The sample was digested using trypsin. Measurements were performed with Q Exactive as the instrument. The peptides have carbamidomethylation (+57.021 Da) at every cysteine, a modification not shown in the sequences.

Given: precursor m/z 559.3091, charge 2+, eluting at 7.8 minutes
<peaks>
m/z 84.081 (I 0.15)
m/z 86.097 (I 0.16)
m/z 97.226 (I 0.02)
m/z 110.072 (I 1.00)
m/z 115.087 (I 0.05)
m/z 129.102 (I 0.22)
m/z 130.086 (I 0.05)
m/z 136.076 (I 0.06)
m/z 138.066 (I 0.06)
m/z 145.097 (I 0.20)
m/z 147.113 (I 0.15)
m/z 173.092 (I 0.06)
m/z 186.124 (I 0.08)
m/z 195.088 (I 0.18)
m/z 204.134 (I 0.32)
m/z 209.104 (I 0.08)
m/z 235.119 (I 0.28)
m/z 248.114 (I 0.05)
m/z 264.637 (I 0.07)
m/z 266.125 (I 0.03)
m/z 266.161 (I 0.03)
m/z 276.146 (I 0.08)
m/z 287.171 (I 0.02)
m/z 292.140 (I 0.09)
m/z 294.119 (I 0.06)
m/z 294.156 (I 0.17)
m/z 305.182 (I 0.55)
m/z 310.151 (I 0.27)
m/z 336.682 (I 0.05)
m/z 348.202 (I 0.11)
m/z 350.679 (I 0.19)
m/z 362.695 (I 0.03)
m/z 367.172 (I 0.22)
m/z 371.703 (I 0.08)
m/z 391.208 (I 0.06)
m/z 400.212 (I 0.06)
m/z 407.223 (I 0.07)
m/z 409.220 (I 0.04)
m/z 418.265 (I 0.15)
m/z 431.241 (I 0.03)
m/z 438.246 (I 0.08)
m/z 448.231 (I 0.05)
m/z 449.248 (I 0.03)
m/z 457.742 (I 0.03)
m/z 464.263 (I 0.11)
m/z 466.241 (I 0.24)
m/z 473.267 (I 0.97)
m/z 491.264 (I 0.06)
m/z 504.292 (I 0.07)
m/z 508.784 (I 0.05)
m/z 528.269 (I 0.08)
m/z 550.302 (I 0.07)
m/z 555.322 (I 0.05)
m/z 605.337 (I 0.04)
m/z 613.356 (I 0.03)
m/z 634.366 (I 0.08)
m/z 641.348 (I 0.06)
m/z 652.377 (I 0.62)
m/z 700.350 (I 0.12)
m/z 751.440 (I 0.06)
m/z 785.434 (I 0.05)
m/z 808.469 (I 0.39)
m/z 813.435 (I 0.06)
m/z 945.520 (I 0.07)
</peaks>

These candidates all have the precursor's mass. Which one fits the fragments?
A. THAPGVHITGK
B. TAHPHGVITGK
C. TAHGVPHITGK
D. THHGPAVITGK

TAHGVPHITGK, option C. The b and y ion matches total 13 for A, 15 for B, 20 for C and 10 for D.

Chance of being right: 99%
Ions assigned: {"y1": 147.113, "y2": 204.134, "y3": 305.182, "y4": 418.265, "y5": 555.322, "y6": 652.377, "y7": 751.440, "y8": 808.469, "y9": 945.520, "y9++": 473.267, "y10++": 508.784, "b2": 173.092, "b3": 310.151, "b4": 367.172, "b5": 466.241, "b7": 700.350, "b7++": 350.679, "b8": 813.435, "b8++": 407.223, "b9++": 457.742, "y1-H2O": 129.102, "y1-NH3": 130.086, "y2-H2O": 186.124, "y3-H2O": 287.171, "y6-H2O": 634.366, "y9-H2O++": 464.263, "b3-H2O": 292.140, "b5-H2O": 448.231, "a2": 145.097, "a5": 438.246, "precursor-H2O++": 550.302, "int(HG)": 195.088, "int(AH)": 209.104, "int(PH)": 235.119, "int(AHG)": 266.125, "int(HGV)": 294.156, "int(PHI)": 348.202, "int(HGVP)": 391.208, "int(HITG)": 409.220, "int(PHIT)": 449.248, "Imm-K-NH3": 84.081, "Imm-L/I": 86.097, "Imm-H": 110.072}